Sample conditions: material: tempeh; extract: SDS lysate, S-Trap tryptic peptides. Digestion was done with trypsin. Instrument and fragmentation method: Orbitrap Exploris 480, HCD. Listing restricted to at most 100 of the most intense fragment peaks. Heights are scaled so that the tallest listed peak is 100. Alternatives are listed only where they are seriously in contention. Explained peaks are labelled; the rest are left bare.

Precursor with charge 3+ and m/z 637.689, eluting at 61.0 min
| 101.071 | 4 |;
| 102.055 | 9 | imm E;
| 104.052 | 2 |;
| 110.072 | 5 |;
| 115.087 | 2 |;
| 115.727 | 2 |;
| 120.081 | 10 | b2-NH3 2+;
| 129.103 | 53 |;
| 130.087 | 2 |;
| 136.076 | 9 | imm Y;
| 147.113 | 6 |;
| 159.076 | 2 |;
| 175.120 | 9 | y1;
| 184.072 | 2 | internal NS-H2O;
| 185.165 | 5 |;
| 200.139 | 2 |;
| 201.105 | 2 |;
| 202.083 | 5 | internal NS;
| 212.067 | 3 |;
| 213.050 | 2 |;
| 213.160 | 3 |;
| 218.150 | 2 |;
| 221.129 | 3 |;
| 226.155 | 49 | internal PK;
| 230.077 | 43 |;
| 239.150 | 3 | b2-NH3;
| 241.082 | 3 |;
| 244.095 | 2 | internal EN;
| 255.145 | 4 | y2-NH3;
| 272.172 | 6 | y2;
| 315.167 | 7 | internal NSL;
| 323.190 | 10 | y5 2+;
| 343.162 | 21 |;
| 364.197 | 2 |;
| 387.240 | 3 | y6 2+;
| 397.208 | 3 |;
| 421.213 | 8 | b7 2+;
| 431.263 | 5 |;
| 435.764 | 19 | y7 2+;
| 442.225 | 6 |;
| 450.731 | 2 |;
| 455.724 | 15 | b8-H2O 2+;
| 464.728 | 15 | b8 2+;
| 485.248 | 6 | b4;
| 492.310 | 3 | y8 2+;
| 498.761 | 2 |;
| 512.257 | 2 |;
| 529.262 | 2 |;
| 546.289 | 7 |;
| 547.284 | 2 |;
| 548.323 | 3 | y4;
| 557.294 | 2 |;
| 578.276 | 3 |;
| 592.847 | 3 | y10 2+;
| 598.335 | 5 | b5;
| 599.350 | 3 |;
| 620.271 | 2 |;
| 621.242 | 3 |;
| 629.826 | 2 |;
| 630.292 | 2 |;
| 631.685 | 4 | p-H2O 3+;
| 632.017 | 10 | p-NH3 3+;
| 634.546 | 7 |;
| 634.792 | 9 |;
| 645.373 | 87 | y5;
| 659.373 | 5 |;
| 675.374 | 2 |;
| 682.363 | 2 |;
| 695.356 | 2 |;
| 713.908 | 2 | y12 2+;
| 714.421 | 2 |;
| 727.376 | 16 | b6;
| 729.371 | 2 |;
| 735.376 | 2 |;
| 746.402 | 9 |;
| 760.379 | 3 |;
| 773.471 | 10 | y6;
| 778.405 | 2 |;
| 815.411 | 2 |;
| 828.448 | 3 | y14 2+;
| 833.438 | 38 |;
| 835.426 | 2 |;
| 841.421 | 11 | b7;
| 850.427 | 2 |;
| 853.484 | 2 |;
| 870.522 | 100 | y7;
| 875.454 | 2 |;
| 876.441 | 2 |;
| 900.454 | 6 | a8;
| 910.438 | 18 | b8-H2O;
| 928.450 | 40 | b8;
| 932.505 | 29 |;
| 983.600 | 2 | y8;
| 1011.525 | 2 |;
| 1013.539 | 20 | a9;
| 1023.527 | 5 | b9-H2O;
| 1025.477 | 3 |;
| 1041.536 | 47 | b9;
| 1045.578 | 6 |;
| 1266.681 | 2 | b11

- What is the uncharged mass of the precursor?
  1910.045 Da; that is (m/z − 1.00728) times 3.

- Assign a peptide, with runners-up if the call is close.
    VRNDLENSLPKPYLPR 99%
Probable second peptide in the scan: DNIVSSLDNVAK, charge 2, m/z 637.83; its peaks: 147.113 [y1] | 218.150 [y2] | 230.077 [b2] | 343.162 [b3] | 431.263 [y4] | 529.262 [b5] | 546.289 [y5] | 659.373 [y6] | 746.402 [y7] | 833.438 [y8] | 932.505 [y9]